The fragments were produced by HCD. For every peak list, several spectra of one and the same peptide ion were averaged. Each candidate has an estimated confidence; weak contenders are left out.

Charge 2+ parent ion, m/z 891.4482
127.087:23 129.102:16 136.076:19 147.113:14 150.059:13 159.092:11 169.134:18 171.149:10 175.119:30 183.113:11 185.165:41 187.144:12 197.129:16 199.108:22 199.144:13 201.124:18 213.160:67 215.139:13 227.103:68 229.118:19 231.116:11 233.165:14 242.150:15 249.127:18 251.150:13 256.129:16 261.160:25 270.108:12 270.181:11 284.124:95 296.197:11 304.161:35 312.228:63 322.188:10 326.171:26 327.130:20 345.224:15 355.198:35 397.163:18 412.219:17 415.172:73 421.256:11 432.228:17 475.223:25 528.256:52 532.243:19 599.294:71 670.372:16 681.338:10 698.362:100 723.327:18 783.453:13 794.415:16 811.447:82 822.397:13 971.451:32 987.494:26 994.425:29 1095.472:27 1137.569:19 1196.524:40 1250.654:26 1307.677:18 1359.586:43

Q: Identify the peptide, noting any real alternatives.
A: NYHIAVLPGDGIGPEVM
Estimated probability: 99%
Lower-ranked matches: none found

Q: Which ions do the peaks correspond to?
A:
  698.362 b6
  284.124 int. GPE
  811.447 b7
  415.172 b3
  599.294 b5
  528.256 b4
  971.451 y10
  326.171 int. PEV
  1250.654 b12
  475.223 y4
  327.130 int. PGDG
  1137.569 b11
  136.076 Imm-Y
  532.243 y5
  249.127 y2
  397.163 b3-H2O
  1307.677 b13
  670.372 a6
  794.415 b7-NH3
  150.059 y1
  783.453 a7
  270.108 int. PGD
  231.116 y2-H2O
  421.256 int. HIAV
  322.188 int. HIA
  681.338 b6-NH3

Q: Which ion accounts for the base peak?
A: The annotation at m/z 698.362 is b6, which stands for the first 6 residues (NYHIAV), charge 1+.